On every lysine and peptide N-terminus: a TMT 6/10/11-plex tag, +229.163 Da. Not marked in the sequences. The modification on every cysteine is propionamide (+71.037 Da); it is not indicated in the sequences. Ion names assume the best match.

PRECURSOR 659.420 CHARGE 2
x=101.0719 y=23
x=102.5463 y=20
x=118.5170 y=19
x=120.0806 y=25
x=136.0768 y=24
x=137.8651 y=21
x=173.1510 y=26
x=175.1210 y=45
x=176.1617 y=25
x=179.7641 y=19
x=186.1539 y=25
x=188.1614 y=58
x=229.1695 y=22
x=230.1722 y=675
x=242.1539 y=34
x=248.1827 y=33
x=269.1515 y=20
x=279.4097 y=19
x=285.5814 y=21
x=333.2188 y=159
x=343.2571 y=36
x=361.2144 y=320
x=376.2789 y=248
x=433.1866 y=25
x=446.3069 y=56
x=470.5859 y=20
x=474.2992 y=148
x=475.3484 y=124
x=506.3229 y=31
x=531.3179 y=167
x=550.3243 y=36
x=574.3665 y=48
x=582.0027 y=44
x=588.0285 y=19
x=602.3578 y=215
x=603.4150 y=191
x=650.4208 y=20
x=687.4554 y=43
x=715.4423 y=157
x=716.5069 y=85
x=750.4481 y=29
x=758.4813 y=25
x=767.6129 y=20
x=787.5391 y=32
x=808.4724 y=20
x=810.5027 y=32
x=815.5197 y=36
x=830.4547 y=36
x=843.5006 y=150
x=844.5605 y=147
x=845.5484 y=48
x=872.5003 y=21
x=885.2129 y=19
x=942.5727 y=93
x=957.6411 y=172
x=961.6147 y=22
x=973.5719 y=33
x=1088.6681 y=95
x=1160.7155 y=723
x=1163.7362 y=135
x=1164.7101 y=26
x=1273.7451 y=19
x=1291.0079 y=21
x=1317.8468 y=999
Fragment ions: 376.2789 is y1 | 475.3484 is y2 | 603.4150 is y3 | 787.5391 is y5 | 844.5605 is y6 | 957.6411 is y7 | 361.2144 is b1 | 474.2992 is b2 | 531.3179 is b3 | 602.3578 is b4 | 715.4423 is b5 | 843.5006 is b6 | 942.5727 is b7 | 333.2188 is a1 | 446.3069 is a2 | 574.3665 is a4 | 650.4208 is precursor-H2O++ | 1317.8468 is precursor | 242.1539 is LGA internal | 101.0719 is immonium Q | 230.1722 is tag ion
Peptide: MLGAIQVK, 0.99
Modified residues: only the fixed ones | Chemical formula: C54[13C]8H110N12[15N]2O14S | Cleavages seen: 7 of 7 | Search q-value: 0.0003 | Organism: Mus musculus

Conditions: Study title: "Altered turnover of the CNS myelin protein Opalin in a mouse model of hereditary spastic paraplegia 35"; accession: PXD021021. The sample was obtained from Mus musculus. Experimental condition: material: brain myelin; mixed conditions: wild type and FA2H knockout at 6, 13 and 17 months. The proteins had been digested by trypsin. Measured on LTQ Orbitrap Velos. Fragment m/z values are singly charged equivalents where a charge could be assigned, and as recorded otherwise.